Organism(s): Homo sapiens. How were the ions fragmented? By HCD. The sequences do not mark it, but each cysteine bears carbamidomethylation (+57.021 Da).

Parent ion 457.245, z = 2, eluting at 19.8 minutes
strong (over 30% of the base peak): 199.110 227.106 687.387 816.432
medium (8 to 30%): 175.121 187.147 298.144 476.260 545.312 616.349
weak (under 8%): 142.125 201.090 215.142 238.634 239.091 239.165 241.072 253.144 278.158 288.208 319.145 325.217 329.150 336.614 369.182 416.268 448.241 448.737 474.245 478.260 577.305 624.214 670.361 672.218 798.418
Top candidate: PEAAEQIR (secure)
PTMs: none; Formula: C38H64N12O14; Intensity explained: 80%; Bonds covered: 7 of 7; Observed mass: 912.475 Da
Explained peaks: y1 = 175.121 | a2 = 199.110 | internal EA = 201.090 | b2 = 227.106 | y2 = 288.208 | b3 = 298.144 | internal AEQ = 329.150 | b4 = 369.182 | y3 = 416.268 | parent-H2O 2+ = 448.241 | parent-NH3 2+ = 448.737 | y4 = 545.312 | y5 = 616.349 | y6-NH3 = 670.361 | y6 = 687.387 | y7-H2O = 798.418 | y7 = 816.432